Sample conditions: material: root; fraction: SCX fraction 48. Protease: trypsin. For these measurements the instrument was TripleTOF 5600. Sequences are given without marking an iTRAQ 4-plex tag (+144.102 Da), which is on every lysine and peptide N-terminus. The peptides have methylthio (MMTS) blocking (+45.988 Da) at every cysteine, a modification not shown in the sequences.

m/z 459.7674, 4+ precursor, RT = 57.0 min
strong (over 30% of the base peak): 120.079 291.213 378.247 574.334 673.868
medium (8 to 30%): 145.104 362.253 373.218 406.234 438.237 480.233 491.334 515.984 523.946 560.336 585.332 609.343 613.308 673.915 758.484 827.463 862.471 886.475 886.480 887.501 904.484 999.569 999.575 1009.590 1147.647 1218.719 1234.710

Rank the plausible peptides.
VELRDELFAQISK, 99%

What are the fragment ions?
120.079 (imm(F)); 291.213 (y(1)); 373.218 (b(2)); 378.247 (y(2)); 491.334 (y(3)); 609.343 (b(9)++); 886.475 (b(6)); 999.569 (b(7))